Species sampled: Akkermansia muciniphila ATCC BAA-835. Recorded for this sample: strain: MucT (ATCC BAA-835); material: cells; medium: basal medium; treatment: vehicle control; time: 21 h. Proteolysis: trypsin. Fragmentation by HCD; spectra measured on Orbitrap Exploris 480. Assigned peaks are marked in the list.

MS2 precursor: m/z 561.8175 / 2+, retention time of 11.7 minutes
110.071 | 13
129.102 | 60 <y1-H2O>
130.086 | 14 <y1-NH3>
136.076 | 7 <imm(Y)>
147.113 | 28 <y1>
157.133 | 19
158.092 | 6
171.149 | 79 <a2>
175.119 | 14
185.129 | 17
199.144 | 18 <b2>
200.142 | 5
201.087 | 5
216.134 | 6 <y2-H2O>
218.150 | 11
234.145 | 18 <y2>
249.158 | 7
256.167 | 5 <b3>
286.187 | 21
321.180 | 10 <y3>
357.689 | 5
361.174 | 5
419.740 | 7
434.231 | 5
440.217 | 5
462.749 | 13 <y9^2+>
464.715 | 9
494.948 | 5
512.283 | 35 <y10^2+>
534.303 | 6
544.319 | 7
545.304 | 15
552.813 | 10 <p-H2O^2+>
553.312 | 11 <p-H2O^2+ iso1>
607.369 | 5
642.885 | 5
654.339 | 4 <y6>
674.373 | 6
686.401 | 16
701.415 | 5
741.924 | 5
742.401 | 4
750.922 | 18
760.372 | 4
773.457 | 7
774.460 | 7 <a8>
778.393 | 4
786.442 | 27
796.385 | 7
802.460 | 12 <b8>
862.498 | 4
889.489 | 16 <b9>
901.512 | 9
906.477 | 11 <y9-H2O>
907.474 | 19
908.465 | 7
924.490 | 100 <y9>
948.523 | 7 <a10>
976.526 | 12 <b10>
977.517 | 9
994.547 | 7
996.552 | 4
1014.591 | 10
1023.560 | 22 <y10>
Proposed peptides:
  VVGGRYGLSSK	0.99
Calculated monoisotopic mass: 1121.6193 Da | Organism: Akkermansia muciniphila | Precursor neutral mass: 1121.620 Da